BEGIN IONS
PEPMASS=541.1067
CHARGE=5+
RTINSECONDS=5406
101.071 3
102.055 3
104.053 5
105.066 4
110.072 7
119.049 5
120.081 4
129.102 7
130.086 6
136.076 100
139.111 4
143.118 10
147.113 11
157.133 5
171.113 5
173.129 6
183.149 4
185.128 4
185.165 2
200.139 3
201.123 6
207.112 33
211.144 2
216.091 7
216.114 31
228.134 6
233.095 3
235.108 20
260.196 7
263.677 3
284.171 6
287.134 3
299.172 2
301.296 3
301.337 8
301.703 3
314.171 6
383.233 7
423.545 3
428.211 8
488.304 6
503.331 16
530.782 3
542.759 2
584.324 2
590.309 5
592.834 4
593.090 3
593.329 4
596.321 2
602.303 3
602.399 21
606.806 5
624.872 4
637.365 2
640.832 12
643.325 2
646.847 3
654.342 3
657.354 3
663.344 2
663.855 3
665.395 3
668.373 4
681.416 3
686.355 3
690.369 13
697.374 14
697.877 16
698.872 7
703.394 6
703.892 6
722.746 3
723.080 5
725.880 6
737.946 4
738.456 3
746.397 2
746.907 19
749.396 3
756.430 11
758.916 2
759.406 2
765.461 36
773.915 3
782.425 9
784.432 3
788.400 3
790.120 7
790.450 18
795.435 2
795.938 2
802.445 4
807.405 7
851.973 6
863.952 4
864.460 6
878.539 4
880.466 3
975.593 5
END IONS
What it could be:
  YAVTTGDHGIIRTLDLPIYVTRVK | almost certain
Calculated monoisotopic mass: 2700.4963 Da | Precursor mass error: +0.3 ppm | Organism: Mus musculus | Measured neutral mass: 2700.497 Da
Interpreted peaks: 147.113 [y1], 503.331 [y4], 602.399 [y5], 301.703 [y5 2+], 765.461 [y6], 383.233 [y6 2+], 878.539 [y7], 975.593 [y8], 488.304 [y8 2+], 665.395 [y17 3+], 722.746 [y19 3+], 756.430 [y20 3+], 790.120 [y21 3+], 235.108 [b2], 807.405 [b15 2+], 863.952 [b16 2+], 129.102 [y1-H2O], 130.086 [y1-NH3], 207.112 [a2], 143.118 [AV-CO internal], 171.113 [AV internal], 173.129 [VT-CO internal], 183.149 [LP-CO internal], 201.123 [VT internal], 211.144 [LP internal], 110.072 [imm(H)], 136.076 [imm(Y)], 723.080 [y19 3+ 13C], 790.450 [y21 3+ 13C], 864.460 [b16 2+ 13C]

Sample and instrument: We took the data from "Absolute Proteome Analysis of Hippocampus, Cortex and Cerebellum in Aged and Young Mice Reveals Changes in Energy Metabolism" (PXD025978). The sample is from Mus musculus. Conditions of this sample: strain: C57BL/10J; extract: SDS lysate, MED FASP LysC and trypsin digest. The proteins underwent trypsin digestion. Spectra were acquired by HCD fragmentation; the instrument was Q Exactive HF.